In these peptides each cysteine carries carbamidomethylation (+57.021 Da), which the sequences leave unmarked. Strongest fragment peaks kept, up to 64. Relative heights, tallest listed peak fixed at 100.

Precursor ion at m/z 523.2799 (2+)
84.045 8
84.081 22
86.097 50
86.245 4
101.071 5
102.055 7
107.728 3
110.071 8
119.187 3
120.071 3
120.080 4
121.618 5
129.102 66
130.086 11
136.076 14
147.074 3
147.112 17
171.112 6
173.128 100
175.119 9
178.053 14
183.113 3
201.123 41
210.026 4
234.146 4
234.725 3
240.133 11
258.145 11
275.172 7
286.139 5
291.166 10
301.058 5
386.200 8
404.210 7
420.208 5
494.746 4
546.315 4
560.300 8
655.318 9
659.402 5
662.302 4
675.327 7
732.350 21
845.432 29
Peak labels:
- y(1), 147.11
- y(2), 275.17
- y(3), 404.21
- y(5), 560.30
- y(6), 675.33
- y(7), 732.35
- y(8), 845.43
- b(2), 201.12
- y(1)-H2O, 129.10
- y(1)-NH3, 130.09
- y(2)-NH3, 258.15
- y(3)-H2O, 386.20
- b(2)-H2O, 183.11
- a(2), 173.13
- internal LG, 171.11
- internal LGD, 286.14
- Imm-E-H2O, 84.05
- Imm-K-NH3, 84.08
- Imm-L/I, 86.10
- Imm-Q, 101.07
- Imm-E, 102.06
Suggested sequence: TVLGDGVEQK
Assignment confidence: high
Alternative assignments: -
Modified residues: none | Share of listed intensity explained: 76% | Backbone bonds with an ion: 7 of 9 | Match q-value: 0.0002 | From protein: Alanine--tRNA ligase (ALA1, A0A1L9UII1) | Location: 674-683 | Neutral mass: 1044.545 Da | Order not shown by the fragments: T1-V2, G6-V7

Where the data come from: The origin of the sample is Aspergillus brasiliensis CBS 101740. Sample conditions: strain: CBS 101740; material: conidia; treatment: untreated control; dose: 0 J/cm2. The proteins were cleaved with trypsin. Instrument: Q Exactive HF.